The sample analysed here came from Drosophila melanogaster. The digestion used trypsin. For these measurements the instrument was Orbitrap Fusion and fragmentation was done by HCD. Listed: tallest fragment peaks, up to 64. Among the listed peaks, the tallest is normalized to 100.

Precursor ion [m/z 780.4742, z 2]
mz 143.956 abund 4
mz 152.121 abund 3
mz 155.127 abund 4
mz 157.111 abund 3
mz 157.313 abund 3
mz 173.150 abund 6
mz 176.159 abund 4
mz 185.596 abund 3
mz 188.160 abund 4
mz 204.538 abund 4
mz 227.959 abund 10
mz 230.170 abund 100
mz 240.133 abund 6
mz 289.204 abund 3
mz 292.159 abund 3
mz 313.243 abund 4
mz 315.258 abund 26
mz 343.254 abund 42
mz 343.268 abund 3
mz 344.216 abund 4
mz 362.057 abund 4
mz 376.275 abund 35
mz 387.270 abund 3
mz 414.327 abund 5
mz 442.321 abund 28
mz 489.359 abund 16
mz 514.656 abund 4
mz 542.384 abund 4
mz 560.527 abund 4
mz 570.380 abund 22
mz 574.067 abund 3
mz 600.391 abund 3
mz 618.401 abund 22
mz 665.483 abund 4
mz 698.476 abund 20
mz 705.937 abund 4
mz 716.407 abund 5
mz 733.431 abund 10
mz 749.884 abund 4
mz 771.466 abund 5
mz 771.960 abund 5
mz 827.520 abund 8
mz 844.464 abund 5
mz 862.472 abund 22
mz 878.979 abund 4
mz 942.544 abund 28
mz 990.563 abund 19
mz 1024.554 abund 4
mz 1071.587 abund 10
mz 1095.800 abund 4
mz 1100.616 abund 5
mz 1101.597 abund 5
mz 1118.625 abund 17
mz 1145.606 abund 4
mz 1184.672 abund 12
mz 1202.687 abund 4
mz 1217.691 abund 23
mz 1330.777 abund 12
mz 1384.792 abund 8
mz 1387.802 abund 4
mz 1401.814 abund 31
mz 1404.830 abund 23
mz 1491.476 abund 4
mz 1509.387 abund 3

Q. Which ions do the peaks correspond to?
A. 376.275 -> y(1); 489.359 -> y(2); 618.401 -> y(3); 733.431 -> y(4); 862.472 -> y(5); 698.476 -> b(4); 827.520 -> b(5); 942.544 -> b(6); 1071.587 -> b(7); 1184.672 -> b(8); 600.391 -> y(3)-H2O; 716.407 -> y(4)-NH3; 844.464 -> y(5)-H2O; 771.466 -> prec-H2O++; 771.960 -> prec-NH3++; 230.170 -> cleaved tag

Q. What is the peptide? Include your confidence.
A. LVQK[TMT6plex]EDELK[TMT6plex], 99%

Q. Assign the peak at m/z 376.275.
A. m/z 376.275 is y(1): the last residue (K), charge 1+.

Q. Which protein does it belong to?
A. Myosin heavy chain, non-muscle (zip, Q99323), residues 938 to 946 (shared; other genes: 1).

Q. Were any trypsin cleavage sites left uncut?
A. Missed sites: 1, after K4.

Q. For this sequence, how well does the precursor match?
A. Taking 780.4741 as the calculated m/z, the error equals +0.2 ppm.